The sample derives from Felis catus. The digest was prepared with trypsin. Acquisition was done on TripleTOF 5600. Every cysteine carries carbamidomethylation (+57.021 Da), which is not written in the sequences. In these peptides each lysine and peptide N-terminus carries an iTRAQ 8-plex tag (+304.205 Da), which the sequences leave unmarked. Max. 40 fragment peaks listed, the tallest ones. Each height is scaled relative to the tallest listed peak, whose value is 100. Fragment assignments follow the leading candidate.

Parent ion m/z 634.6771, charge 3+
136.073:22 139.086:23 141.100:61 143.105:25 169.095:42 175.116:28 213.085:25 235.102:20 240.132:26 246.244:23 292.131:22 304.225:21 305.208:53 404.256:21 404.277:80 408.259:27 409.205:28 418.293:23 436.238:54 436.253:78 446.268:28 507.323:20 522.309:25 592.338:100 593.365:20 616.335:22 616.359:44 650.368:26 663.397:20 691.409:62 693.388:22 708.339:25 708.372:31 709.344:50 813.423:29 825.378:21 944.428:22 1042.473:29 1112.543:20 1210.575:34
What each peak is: b1 (404.277); b3 (616.359); y6 (813.423); y1 (175.116); y5 (650.368); y4 (522.309); imm(Y) (136.073)
Candidate: VPDLTQMYQLFSR
How sure: 99%
Mods: only the fixed ones; Molecular formula: C79[13C]7H136N21[15N]O24S; Mass error: +3.7 ppm; Share of listed intensity explained: 19%; Bond coverage: 6 of 12; Observed mass: 1901.009 Da; Residues whose order the peaks leave open: P2-D3, L4-M7, L10-S12